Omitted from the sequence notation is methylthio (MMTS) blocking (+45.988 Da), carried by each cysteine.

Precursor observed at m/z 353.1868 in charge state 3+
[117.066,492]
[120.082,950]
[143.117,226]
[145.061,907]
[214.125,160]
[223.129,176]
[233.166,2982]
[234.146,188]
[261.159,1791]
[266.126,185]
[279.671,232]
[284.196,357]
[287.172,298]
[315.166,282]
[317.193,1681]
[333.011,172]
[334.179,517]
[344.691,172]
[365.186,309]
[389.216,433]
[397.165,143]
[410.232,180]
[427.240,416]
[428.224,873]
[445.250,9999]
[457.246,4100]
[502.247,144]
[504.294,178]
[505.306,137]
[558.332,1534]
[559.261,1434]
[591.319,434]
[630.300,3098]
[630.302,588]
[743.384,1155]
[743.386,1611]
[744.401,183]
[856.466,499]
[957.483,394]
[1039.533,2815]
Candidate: GSGLIAGHMSK [confident, 99%]
Modifications: none | Calculated mass: 1056.5386 Da | Matched intensity: 29% | Protein match: Acetyl-CoA carboxylase, putative (Tb08.10K10.720, Q57YR7)
Peak annotations: 117.066 -> a2+, 145.061 -> b2+, 234.146 -> y2+, 266.126 -> internal-AGH, 284.196 -> internal-GLI, 287.172 -> a4+, 315.166 -> b4+, 334.179 -> y10+++, 365.186 -> y3+, 397.165 -> internal-AGHM, 410.232 -> b5-H2O+, 457.246 -> y9++, 502.247 -> y4+, 559.261 -> y5+, 630.302 -> y6+, 743.386 -> y7+, 744.401 -> y7+ isotope, 856.466 -> y8+

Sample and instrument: Species sampled: Trypanosoma brucei. YFP-IC1 captured on GFP-Trap beads (BioID2 baits on streptavidin beads); on-bead TCEP reduction, MMTS alkylation, overnight trypsin digestion, desalting; LC-MS/MS on TripleTOF 5600. Sample conditions: genotype: PIH1D1 RNAi knockdown. The protein sample was treated with trypsin for digestion. Analysis was carried out on TripleTOF 5600.